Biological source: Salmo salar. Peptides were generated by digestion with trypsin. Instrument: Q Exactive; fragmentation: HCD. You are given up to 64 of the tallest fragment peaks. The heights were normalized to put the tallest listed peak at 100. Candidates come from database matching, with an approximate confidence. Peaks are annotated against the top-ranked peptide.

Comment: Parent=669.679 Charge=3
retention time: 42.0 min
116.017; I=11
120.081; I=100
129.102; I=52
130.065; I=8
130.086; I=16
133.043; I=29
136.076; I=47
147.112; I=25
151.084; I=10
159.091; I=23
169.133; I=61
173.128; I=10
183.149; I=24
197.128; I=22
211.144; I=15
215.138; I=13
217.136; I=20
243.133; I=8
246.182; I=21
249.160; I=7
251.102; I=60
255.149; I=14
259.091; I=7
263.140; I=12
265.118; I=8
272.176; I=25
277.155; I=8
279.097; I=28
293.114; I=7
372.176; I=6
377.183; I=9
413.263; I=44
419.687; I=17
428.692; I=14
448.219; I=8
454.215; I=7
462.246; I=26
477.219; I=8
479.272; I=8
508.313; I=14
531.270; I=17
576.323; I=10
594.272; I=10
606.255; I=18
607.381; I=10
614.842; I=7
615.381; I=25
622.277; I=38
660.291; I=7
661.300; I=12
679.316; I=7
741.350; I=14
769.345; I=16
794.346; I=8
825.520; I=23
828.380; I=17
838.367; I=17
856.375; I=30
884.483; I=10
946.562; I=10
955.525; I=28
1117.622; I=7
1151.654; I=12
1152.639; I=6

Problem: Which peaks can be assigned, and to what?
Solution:
147.112 y1
246.182 y2
173.128 y3²⁺
508.313 y4
607.381 y5
884.483 y7
955.525 y8
1151.654 y10
576.323 y10²⁺
462.246 b4
622.277 b5
769.345 b6
856.375 b7
428.692 b7²⁺
477.219 b8²⁺
129.102 y1-H2O
130.086 y1-NH3
838.367 b7-H2O
419.687 b7-H2O²⁺
741.350 b13-H2O²⁺
828.380 a7
377.183 int(NYV)
448.219 int(VANY)
120.081 immonium F
133.043 immonium C(cam)
136.076 immonium Y

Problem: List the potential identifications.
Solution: {"RSFAC[Carbamidomethyl]FSPVANYVYVVK": "99%"}